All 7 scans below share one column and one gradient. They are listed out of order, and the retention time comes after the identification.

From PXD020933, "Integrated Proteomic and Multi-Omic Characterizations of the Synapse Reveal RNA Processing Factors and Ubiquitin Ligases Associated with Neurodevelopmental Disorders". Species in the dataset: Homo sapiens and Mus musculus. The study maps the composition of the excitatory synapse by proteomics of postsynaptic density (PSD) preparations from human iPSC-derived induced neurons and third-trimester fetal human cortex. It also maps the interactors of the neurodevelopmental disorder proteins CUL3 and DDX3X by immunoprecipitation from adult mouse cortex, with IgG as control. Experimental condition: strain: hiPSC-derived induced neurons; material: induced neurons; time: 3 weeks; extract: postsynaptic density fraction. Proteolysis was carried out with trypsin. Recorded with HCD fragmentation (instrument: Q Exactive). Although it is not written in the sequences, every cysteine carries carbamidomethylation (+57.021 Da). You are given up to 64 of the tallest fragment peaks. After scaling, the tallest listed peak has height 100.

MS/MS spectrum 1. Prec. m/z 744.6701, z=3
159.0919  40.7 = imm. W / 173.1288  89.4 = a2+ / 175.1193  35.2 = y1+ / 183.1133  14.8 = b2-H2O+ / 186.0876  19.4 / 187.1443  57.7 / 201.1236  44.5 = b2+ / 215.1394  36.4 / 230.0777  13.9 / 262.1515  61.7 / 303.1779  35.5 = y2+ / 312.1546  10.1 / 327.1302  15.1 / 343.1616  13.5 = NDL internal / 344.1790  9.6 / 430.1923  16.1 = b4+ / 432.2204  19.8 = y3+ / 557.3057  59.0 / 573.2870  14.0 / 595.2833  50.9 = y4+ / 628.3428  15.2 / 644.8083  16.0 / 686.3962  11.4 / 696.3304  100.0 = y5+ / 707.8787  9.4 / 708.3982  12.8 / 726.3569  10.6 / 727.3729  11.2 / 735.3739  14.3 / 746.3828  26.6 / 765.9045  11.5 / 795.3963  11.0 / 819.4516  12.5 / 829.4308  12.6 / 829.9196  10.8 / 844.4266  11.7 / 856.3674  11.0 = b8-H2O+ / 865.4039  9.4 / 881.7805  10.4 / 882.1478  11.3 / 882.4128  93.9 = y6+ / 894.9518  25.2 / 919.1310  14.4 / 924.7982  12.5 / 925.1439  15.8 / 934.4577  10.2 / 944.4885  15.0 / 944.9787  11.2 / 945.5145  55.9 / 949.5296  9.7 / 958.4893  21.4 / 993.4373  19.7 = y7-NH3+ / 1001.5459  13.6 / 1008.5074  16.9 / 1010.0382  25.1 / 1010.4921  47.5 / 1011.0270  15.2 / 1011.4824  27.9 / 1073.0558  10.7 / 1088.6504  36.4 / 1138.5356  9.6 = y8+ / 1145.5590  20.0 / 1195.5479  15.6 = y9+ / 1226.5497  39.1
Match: TVNDLEDSYGQQWTYEQR 99%
Further peaks fit a co-eluting peptide: TLEPVRPPVVPNDYVPSPTR/3 at m/z 745.08, with 215.1394 = b2+, 344.1790 = b3+, 557.3057 = y5+, 934.4577 = y8+, 1088.6504 = b10+, 1145.5590 = y10+
Elution time: 59.9 minutes

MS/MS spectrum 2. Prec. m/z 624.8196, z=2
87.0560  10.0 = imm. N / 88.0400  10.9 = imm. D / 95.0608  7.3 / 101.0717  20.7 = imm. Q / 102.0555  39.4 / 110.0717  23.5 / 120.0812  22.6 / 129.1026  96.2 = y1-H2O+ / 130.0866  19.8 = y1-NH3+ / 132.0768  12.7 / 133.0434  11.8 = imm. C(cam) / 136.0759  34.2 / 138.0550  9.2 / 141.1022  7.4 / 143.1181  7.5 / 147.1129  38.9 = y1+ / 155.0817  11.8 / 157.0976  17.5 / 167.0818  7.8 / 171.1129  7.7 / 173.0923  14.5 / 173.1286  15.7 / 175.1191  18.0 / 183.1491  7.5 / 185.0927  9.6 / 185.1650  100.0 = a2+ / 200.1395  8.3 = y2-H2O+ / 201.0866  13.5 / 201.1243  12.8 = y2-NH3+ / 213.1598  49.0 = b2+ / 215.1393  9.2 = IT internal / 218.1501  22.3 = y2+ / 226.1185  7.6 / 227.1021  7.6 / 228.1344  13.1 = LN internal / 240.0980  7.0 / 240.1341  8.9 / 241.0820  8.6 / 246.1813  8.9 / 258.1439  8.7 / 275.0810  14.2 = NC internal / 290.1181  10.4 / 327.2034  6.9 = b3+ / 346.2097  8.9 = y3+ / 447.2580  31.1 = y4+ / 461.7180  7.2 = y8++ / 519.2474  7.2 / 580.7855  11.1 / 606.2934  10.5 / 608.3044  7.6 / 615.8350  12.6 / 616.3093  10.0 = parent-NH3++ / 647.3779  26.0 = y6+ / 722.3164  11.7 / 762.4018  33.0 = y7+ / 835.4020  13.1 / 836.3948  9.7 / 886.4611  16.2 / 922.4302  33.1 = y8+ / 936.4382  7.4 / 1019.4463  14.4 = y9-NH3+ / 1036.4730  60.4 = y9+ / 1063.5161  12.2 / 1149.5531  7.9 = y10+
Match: VLNCDSITQAK 99%
Elution time: 31.6 minutes

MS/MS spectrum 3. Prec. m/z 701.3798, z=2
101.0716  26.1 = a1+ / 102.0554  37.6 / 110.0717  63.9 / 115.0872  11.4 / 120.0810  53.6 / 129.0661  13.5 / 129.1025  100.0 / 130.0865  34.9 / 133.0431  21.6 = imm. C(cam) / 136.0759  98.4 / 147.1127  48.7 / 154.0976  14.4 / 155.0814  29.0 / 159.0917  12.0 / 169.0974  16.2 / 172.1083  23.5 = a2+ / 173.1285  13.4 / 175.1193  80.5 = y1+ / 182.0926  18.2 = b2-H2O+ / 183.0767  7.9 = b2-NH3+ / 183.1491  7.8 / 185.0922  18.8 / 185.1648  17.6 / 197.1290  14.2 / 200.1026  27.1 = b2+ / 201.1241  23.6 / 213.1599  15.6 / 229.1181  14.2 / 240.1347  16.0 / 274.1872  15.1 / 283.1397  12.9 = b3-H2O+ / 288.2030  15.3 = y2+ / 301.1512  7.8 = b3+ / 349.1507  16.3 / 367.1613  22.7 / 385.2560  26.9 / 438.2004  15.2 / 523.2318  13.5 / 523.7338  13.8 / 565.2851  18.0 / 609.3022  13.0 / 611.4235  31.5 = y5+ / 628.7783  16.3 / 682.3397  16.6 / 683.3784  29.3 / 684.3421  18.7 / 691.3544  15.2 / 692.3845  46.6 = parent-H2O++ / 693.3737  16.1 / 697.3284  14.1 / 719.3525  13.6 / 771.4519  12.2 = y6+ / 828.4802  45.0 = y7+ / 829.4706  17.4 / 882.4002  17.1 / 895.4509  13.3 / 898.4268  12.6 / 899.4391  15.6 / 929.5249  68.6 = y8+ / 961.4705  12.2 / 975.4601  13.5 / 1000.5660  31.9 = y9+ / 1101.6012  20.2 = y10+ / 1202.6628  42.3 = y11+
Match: QATTATGCPLLIR 99%
Elution time: 46.4 minutes

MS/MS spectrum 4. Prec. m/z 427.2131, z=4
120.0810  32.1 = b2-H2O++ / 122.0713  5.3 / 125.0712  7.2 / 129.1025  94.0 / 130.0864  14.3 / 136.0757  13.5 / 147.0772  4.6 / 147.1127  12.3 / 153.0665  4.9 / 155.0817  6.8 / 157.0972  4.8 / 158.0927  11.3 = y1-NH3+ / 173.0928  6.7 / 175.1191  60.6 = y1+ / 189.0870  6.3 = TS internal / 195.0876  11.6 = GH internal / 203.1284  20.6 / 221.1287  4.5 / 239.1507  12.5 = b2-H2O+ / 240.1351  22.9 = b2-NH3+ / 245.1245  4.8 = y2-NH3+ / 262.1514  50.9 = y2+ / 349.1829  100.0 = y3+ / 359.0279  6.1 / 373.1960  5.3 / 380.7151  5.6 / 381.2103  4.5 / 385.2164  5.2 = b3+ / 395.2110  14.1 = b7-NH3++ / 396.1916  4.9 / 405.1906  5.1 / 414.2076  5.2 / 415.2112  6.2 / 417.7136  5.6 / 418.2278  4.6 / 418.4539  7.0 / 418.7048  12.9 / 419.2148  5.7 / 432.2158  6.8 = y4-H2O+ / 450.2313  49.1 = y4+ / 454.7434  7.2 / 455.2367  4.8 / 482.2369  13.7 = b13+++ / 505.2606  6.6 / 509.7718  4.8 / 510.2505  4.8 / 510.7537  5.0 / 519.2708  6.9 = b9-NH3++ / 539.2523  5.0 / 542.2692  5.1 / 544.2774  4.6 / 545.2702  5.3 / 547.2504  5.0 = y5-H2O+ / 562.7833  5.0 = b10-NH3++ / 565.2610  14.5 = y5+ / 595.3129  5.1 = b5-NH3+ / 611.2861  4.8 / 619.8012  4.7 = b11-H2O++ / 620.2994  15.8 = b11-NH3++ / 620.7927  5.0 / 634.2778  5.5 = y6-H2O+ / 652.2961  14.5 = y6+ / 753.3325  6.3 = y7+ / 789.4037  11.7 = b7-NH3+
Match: QKQNLGHFTSDTSSR 99%
Elution time: 16.7 minutes

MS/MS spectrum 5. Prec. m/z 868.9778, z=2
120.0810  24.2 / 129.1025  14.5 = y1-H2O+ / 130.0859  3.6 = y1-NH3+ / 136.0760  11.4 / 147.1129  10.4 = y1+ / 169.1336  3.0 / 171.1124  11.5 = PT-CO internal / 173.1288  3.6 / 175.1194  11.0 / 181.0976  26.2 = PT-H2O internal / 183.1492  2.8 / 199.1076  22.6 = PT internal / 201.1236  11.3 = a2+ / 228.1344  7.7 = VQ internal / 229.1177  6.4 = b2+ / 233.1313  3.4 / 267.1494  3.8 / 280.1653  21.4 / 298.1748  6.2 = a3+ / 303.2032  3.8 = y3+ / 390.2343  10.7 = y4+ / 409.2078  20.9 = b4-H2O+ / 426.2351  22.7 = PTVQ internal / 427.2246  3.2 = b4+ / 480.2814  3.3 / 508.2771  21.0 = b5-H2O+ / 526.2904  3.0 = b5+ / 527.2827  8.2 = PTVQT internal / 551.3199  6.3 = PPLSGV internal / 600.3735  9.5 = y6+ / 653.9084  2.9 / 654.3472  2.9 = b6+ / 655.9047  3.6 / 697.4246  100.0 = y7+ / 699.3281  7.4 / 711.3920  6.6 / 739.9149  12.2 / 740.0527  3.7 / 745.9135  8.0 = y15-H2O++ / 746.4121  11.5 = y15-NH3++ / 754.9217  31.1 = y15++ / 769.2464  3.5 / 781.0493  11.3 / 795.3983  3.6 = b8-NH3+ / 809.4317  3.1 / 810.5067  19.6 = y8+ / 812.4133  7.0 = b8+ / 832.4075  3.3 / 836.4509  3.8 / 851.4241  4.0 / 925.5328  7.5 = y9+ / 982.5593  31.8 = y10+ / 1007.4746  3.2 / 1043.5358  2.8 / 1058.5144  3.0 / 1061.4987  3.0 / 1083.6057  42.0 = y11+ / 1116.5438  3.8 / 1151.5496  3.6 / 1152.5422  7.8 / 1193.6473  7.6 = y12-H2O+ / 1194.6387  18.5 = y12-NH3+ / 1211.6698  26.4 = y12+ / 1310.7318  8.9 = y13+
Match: DLPTVQTGDIPPLSGVK 99%
Elution time: 72.1 minutes

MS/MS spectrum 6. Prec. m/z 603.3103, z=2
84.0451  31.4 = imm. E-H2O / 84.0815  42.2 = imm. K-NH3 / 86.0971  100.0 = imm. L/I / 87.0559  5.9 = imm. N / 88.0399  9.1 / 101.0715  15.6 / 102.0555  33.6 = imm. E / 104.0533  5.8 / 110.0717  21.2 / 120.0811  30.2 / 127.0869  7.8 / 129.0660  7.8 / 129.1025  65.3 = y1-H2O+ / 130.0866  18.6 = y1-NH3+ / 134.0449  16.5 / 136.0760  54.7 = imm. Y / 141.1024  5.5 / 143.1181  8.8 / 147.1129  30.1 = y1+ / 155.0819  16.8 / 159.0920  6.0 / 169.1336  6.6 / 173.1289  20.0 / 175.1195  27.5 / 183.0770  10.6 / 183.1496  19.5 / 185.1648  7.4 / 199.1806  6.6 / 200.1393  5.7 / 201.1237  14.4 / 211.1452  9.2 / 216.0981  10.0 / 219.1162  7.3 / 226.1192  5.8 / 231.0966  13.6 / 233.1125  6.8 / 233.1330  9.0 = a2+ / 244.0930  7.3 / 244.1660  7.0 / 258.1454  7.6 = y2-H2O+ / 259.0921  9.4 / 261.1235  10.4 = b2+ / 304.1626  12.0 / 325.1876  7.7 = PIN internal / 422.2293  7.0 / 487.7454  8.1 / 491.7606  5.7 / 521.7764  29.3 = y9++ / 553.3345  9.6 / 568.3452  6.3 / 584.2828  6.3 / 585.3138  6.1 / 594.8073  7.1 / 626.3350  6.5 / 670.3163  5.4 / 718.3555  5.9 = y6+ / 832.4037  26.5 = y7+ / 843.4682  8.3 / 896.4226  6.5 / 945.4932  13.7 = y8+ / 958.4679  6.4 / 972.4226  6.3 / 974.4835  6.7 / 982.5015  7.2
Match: YPINEEALEK 99%
Elution time: 40.9 minutes

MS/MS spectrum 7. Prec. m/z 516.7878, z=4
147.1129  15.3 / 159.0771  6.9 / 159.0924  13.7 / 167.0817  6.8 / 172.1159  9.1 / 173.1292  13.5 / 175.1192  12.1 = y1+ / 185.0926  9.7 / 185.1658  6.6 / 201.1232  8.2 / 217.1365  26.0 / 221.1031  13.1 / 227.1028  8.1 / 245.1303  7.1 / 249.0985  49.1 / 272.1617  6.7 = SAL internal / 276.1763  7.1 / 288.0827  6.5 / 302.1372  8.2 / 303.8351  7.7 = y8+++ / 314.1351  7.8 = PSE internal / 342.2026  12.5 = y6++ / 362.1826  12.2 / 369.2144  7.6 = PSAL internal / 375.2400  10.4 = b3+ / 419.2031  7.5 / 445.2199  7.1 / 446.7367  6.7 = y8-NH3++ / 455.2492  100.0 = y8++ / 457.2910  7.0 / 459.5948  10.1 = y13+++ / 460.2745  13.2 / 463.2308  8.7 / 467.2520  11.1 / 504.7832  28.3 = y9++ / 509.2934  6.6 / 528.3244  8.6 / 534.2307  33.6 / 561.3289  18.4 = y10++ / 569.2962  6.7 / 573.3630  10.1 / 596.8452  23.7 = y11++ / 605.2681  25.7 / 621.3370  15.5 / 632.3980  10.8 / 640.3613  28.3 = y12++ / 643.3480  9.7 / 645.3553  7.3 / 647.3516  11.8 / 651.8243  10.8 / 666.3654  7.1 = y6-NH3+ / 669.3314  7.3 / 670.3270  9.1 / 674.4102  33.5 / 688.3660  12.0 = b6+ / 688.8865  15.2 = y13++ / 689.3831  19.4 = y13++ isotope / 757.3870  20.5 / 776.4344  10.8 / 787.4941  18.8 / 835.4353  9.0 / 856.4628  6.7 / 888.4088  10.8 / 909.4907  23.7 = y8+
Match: FKVPSEPSALVPESAPRPR 99%
Elution time: 49.5 minutes